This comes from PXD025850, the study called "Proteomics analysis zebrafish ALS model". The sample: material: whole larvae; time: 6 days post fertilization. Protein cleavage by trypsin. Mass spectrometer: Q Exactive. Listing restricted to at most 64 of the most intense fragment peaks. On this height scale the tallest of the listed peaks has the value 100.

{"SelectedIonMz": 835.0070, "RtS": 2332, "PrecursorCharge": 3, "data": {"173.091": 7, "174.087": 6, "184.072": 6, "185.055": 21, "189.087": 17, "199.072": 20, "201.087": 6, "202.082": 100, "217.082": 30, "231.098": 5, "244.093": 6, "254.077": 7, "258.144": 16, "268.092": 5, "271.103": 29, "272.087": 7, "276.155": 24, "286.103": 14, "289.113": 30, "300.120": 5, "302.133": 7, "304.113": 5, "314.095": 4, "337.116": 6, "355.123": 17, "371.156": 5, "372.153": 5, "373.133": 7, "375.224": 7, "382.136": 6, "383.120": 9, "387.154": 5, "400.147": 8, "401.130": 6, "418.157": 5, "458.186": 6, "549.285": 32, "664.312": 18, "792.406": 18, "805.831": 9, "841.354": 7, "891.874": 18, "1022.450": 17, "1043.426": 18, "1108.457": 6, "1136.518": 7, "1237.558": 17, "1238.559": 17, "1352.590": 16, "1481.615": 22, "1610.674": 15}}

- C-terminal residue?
  K, that is, lysine.

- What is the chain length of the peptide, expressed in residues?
  A total of 23 residues.

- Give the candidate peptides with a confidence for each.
  SNSESSETAEEDTNDDKDSSVEK
Posterior probability: 0.99

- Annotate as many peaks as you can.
  m/z 202.082: b2
m/z 549.285: y5
m/z 217.082: internal SE
m/z 289.113: b3
m/z 271.103: b3-H2O
m/z 276.155: y2
m/z 1481.615: y13
m/z 185.055: b2-NH3
m/z 199.072: internal SE-H2O
m/z 1043.426: y19++
m/z 792.406: y7
m/z 891.874: y16++
m/z 664.312: y6
m/z 189.087: internal SE-CO
m/z 1238.559: y11 isotope
m/z 1022.450: y9
m/z 1237.558: y11
m/z 258.144: y2-H2O
m/z 1352.590: y12
m/z 1610.674: y14
m/z 286.103: internal SES-H2O
m/z 805.831: y14++
m/z 400.147: b4-H2O
m/z 272.087: b3-NH3
m/z 841.354: y15++
m/z 173.091: internal TA
m/z 302.133: internal ETA
m/z 375.224: y3
m/z 1136.518: y10
m/z 184.072: b2-H2O
m/z 201.087: internal AE
m/z 401.130: b4-NH3
m/z 174.087: a2
m/z 304.113: internal SES
m/z 418.157: b4
m/z 231.098: internal ET

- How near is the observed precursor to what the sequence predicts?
  The m/z should be 835.0073 in theory, so the error is -0.4 ppm.